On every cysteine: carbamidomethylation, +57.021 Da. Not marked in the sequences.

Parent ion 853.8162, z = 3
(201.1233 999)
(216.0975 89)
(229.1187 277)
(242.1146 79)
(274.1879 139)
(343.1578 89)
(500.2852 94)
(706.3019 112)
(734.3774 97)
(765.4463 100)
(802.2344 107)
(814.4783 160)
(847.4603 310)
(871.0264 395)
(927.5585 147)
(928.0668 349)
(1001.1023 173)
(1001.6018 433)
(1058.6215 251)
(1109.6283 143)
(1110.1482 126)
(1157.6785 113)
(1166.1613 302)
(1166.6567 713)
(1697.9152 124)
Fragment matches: y2 274.1879, y4 500.2852, y6 734.3774, y7 847.4603, y14++ 814.4783, y15++ 871.0264, y16++ 927.5585, y17++ 1001.1023, y18++ 1058.6215, y20++ 1166.1613, b2 229.1187, b3 343.1578, b6 706.3019, a2 201.1233, int NT 216.0975, y20++ iso1 1166.6567
Best hit: DINTDFLLVVLRDVVLAYPEVR
Est. probability: 0.99
Also possible: none in contention
Formula: C118H191N29O34; Monoisotopic mass: 2558.4108 Da; Precursor mass error: +6.2 ppm; Share of listed intensity explained: 73%; Backbone bonds with an ion: 11 of 21; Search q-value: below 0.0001

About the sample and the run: The sample is from Mus musculus. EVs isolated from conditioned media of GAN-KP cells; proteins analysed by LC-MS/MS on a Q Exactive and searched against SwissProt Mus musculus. Conditions of this sample: strain: GAN-KP gastric cancer cells; material: extracellular vesicles from conditioned medium. Digested with trypsin. The peptides were measured on Q Exactive.